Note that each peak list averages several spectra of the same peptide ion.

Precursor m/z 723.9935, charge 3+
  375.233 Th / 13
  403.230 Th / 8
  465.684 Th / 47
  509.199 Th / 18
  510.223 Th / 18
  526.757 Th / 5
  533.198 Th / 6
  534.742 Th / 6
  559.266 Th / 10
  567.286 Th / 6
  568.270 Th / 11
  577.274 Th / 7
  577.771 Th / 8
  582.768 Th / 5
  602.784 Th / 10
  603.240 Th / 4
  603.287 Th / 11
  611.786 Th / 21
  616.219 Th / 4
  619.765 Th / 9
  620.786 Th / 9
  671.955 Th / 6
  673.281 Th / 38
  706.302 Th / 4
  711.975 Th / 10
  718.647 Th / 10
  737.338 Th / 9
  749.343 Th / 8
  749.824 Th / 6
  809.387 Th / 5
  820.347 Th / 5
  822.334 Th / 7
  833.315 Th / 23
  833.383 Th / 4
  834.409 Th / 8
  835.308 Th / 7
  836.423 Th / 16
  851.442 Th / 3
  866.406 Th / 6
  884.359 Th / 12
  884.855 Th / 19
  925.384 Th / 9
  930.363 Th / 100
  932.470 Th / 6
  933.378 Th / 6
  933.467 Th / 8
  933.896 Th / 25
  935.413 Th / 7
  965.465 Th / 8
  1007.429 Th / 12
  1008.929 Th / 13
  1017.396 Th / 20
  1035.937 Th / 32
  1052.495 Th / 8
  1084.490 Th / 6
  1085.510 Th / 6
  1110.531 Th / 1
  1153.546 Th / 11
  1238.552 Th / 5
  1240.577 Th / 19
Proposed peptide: VGFVYRENSTSPC[+57.0215]YYDGR [99%]
Molecular formula: C95H136N26O31S
Protein match: Ribulose bisphosphate carboxylase small subunit, chloroplastic (RBCS, P05348)
Organism: Zea mays
What each peak is:
a4 375.233
b4 403.230
y7 2+ 465.684
y8 2+ 509.199
y4 510.223
b9 2+ 526.757
b10-H2O 2+ 568.270
b10 2+ 577.274
b10 2+ 13C 577.771
y10 2+ 603.240
b11-H2O 2+ 611.786
b11 2+ 620.786
y16 3+ 671.955
y5 673.281
b13 2+ 749.343
b14-NH3 2+ 822.334
y6 833.315
b7-NH3 834.409
b7 851.442
y14 2+ 884.359
y14 2+ 13C 884.855
y15-NH3 2+ 925.384
y7 930.363
y15 2+ 933.896
b8 965.465
y16 2+ 1007.429
y8 1017.396
y17 2+ 1035.937
b9 1052.495
b10 1153.546
b11 1240.577

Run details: Sample from Zea mays. Dissociation method: CID.